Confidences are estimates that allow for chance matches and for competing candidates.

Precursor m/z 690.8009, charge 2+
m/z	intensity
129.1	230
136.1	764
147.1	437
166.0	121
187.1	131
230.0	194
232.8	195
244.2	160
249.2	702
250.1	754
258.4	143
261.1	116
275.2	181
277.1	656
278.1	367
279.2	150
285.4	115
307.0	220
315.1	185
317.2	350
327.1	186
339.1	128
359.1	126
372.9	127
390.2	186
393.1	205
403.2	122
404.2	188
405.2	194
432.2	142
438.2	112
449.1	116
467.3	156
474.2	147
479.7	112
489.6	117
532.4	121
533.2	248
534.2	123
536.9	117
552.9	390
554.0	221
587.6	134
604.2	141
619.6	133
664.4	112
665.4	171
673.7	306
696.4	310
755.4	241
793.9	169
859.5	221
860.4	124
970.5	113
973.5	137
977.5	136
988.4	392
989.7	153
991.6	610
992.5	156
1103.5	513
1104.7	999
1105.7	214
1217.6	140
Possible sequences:
1) NYDEYYTDGIK (0.99)
Calculated mass: 1379.5881 Da; Matched intensity: 32%; Cleavages seen: 8 of 10; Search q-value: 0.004; Protein's organism: Ruminiclostridium cellulolyticum; Observed mass: 1379.587 Da
Peak labels:
  147.1 y1
  317.2 y3
  432.2 y4
  533.2 y5
  696.4 y6
  859.5 y7
  988.4 y8
  1103.5 y9
  393.1 b3
  129.1 y1-H2O
  261.1 b2-NH3
  1217.6 b10-NH3
  250.1 a2
  136.1 immonium Y
  860.4 y7 iso1

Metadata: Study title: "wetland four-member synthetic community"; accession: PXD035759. Recorded for this sample: organism: Ruminiclostridium cellulolyticum + Desulfovibrio vulgaris + Methanospirillum hungatei + Methanosaeta concilii; strain: H10 + Hildenborough + JF-1 + GP6; material: cells (quad-culture cell pellet); medium: modified VM medium with 10 g/L cellulose. The peptides come from proteins digested with trypsin. The peptide ions were fragmented by HCD; the mass spectrometer was LTQ Orbitrap Elite. The fragment scans are low resolution (about ±0.5 m/z).